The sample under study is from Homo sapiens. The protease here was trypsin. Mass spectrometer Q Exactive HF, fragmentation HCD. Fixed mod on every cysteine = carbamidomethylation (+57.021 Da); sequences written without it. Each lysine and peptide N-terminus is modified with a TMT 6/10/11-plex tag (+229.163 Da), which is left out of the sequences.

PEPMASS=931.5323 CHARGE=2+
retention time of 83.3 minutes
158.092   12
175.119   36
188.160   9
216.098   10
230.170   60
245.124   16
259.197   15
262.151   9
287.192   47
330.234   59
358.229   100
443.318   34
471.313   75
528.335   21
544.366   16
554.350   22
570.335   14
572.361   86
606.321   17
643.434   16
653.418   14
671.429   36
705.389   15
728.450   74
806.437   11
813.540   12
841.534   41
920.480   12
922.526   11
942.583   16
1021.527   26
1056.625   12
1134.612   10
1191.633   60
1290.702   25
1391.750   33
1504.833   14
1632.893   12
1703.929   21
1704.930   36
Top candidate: GALTVGITNTVGSSISR
Assignment confidence: 99%
Other possibilities: none close
Precursor error: +1.5 ppm; Explained intensity: 90%; Bond coverage: 13 of 16; From protein: Glutamine--fructose-6-phosphate aminotransferase [isomerizing] 1 (GFPT1, Q06210); Taxon: Homo sapiens; Measured neutral mass: 1861.050 Da; Order not fixed by the main ion series: G12-I15
Labelled peaks:
ion	m/z
b(2)+	358.229
b(4)+	572.361
b(3)+	471.313
b(6)+	728.450
tag ion	230.170
y(12)+	1191.633
a(2)+	330.234
b(1)+	287.192
b(7)+	841.534
y(1)+	175.119
b(5)+	671.429
a(3)+	443.318
y(14)+	1391.750
y(10)+	1021.527
y(13)+	1290.702
b(4)-H2O+	554.350
y(6)+	606.321
a(5)+	643.434
y(2)-NH3+	245.124
b(8)+	942.583
a(4)+	544.366
a(1)+	259.197
y(7)+	705.389
b(5)-H2O+	653.418
y(15)+	1504.833
y(9)+	920.480
a(7)+	813.540
b(9)+	1056.625
y(1)-NH3+	158.092
y(8)+	806.437
precursor-H2O++	922.526
y(11)+	1134.612
int. TN	216.098
y(2)+	262.151